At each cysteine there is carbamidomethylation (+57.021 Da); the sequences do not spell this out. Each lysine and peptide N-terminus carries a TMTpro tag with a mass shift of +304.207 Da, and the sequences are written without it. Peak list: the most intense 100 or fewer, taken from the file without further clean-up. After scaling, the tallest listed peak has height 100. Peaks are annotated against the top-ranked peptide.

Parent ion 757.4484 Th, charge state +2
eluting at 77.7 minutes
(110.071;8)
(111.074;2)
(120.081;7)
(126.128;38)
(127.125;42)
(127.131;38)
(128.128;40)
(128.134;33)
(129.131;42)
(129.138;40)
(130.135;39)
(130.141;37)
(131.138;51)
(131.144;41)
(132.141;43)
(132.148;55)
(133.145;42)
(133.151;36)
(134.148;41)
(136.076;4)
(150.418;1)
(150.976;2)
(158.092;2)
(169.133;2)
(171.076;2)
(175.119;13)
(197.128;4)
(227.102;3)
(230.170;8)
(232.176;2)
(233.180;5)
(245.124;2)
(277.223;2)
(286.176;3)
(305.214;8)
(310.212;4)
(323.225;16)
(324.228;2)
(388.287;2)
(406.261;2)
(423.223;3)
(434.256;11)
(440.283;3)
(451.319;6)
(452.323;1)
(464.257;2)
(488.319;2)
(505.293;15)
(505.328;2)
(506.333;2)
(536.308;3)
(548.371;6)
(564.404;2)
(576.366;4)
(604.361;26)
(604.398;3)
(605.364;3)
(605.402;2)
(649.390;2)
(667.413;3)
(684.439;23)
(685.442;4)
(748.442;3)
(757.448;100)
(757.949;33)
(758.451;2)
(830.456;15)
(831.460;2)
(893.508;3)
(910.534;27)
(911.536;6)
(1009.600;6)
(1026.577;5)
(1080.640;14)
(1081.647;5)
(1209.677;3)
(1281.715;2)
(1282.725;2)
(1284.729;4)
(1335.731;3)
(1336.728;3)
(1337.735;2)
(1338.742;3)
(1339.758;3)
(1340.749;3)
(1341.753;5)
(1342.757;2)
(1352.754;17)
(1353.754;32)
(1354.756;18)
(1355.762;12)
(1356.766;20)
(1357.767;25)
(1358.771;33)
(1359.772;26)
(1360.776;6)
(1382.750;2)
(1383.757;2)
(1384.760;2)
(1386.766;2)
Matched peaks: {"175.119": "y1", "488.319": "y4", "684.439": "y6", "910.534": "y8", "1009.600": "y9", "1080.640": "y10", "434.256": "b1", "505.293": "b2", "604.361": "b3", "830.456": "b5", "1026.577": "b7", "158.092": "y1-NH3", "245.124": "y2-NH3", "667.413": "y6-NH3", "893.508": "y8-NH3", "406.261": "a1", "576.366": "a3", "748.442": "parent-H2O(2+)", "757.448": "parent(2+)", "310.212": "internal-PVL", "423.223": "internal-VPEP", "536.308": "internal-PEPVL", "649.390": "internal-PEPVLL", "305.214": "tag ion", "126.128": "reporter", "127.125": "reporter", "127.131": "reporter", "128.128": "reporter", "128.134": "reporter", "129.131": "reporter", "129.138": "reporter", "130.135": "reporter", "130.141": "reporter", "131.138": "reporter", "131.144": "reporter", "132.141": "reporter", "132.148": "reporter", "133.145": "reporter", "133.151": "reporter", "134.148": "reporter", "605.364": "b3 iso1", "685.442": "y6 iso1", "757.949": "parent(2+) iso1", "758.451": "parent(2+) iso2", "831.460": "b5 iso1", "911.536": "y8 iso1", "1081.647": "y10 iso1"}
Proposed peptide: EAVPEPVLLSR (near certain, 99%)
Modifications: only the fixed ones; Monoisotopic mass: 1512.8836 Da; Precursor mass error: -0.9 ppm; Backbone bonds with an ion: 6 of 10; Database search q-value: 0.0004; Protein match: Transforming growth factor beta-1 proprotein (TGFB1, P01137); Species: Homo sapiens; Order not fixed by the main ion series: P4-E5, P6-V7, L8-S10

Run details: Taxon: Homo sapiens. The enzyme used for digestion was trypsin. Setup: Orbitrap Exploris 480, HCD.